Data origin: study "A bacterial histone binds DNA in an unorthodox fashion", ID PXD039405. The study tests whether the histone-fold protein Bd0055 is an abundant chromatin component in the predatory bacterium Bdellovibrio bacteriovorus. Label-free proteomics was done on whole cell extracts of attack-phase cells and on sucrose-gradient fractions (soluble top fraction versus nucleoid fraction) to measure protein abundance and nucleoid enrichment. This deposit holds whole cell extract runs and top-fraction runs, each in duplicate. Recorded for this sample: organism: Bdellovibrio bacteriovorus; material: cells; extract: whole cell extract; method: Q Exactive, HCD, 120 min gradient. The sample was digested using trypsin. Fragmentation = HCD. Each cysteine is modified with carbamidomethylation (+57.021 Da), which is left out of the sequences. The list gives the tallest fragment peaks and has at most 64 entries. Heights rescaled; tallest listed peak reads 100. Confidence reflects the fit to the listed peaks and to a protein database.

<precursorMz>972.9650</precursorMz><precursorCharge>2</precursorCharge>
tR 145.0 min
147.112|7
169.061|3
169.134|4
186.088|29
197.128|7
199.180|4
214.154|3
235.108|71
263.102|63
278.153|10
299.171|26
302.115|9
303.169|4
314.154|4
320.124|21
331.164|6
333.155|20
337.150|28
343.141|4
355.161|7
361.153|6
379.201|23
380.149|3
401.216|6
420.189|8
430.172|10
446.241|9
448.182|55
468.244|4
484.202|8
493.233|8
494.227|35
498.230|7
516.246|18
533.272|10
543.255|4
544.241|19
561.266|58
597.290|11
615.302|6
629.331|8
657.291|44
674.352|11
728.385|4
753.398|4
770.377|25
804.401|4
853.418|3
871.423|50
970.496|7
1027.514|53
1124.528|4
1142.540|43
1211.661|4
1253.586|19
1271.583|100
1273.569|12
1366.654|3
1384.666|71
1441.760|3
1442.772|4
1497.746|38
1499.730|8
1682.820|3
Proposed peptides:
1) DFGQLIEDGVTLYDTMK (prob. 99%)
Modified residues: none
Formula: C86H133N19O30S
Precursor mass error: -1.6 ppm
Share of listed intensity explained: 82%
Cleavages seen: 15 of 16
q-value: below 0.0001
Organism: Bdellovibrio bacteriovorus
Peak labels: y1 147.112, internal GQ 186.088, a2 235.108, b2 263.102, y2 278.153, internal GQL 299.171, b3-H2O 302.115, b3 320.124, internal FGQ 333.155, y3 379.201, a4 420.189, b4-H2O 430.172, internal FGQL 446.241, b4 448.182, internal TLYD 493.233, y4 494.227, a5 533.272, b5-H2O 543.255, b5-NH3 544.241, b5 561.266, y5 657.291, b6 674.352, y6 770.377, y14-H2O^2+ 804.401, y7-H2O 853.418, y7 871.423, y8 970.496, y9 1027.514, y10-H2O 1124.528, y10 1142.540, y11 1271.583, y12-H2O 1366.654, y12 1384.666, y13 1497.746, y15 1682.820